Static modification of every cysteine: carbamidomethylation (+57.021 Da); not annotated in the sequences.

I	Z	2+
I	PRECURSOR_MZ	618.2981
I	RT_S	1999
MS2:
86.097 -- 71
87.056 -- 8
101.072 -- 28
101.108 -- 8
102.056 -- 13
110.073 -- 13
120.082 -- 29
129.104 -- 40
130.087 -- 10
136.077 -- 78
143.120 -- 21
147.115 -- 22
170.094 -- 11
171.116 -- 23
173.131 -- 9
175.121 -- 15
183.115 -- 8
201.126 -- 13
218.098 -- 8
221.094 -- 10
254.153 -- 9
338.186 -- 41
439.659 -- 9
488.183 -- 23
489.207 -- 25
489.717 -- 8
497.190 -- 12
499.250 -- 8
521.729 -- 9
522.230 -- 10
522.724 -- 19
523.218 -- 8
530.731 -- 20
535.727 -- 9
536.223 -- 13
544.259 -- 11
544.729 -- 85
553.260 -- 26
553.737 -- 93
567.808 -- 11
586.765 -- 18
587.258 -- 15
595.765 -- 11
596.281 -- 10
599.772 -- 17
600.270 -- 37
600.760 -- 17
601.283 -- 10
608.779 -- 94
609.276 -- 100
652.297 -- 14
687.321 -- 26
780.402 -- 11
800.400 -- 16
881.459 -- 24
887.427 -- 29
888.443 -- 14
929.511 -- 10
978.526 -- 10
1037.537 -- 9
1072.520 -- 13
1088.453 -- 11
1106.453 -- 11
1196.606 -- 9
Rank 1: YGQSLSFDYR
Reliability: 95%
PTMs: none; Precursor mass error: +16.0 ppm; Matched intensity: 26%; Cleavages seen: 7 of 9; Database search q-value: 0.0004; Protein match: Laminin subunit gamma-2 (LAMC2, Q13753); Residues: 265-274; Measured neutral mass: 1234.582 Da; Specificity: one end was not made by the enzyme
Ions assigned:
- immonium L/I, 86.097
- immonium Q, 101.072
- immonium F, 120.082
- immonium Y, 136.077
- y1, 175.121
- b2, 221.094
- y2, 338.186
- y8-H2O²⁺, 499.250
- y5, 687.321
- y6, 800.400
- y7, 887.427
- y9, 1072.520

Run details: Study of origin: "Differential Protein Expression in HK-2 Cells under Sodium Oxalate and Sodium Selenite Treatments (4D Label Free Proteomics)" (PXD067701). Source species: Homo sapiens. Conditions of this sample: strain: HK-2; material: cells; treatment: sodium oxalate. Proteolysis was carried out with trypsin. Note that the data were acquired on Q Exactive with HCD fragmentation.